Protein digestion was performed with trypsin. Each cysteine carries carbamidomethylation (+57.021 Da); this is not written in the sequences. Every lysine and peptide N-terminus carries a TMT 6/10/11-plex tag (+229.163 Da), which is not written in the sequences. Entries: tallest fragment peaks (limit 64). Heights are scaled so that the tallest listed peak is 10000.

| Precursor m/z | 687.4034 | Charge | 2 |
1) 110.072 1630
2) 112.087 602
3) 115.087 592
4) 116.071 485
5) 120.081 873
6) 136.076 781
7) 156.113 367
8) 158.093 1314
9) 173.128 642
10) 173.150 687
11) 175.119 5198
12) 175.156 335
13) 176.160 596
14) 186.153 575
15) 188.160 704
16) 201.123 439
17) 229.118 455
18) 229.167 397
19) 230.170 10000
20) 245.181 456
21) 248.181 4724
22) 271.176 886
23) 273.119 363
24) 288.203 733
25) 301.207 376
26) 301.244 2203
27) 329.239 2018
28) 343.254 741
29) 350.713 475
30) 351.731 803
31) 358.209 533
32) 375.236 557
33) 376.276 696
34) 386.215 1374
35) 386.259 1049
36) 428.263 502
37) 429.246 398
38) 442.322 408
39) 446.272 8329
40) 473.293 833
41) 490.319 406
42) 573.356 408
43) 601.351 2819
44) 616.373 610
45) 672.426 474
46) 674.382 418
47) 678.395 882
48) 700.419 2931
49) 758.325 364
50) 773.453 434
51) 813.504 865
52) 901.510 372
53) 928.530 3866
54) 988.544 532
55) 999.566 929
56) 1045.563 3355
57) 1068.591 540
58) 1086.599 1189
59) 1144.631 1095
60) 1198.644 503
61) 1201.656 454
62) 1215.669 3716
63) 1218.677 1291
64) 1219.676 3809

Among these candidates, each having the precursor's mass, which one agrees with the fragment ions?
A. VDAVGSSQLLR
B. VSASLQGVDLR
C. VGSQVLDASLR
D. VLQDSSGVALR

Answer: C

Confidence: 99%
Fragment assignments: y1 (175.119); y2 (288.203); y3 (375.236); y4 (446.272); y6 (674.382); y7 (773.453); y8 (901.510); y9 (988.544); y10 (1045.563); b1 (329.239); b2 (386.259); b3 (473.293); b4 (601.351); b5 (700.419); b6 (813.504); b7 (928.530); b8 (999.566); b9 (1086.599); y1-17 (158.093); y2-17 (271.176); y3-17 (358.209); y4-18 (428.263); y4-17 (429.246); b9-18 (1068.591); a1 (301.244); a4 (573.356); a5 (672.426); precursor-18^2 (678.395); internal SL-28 (173.128); internal SL (201.123); internal LD (229.118); internal GSQ (273.119); Imm-R-17 (112.087); intact tag (230.170)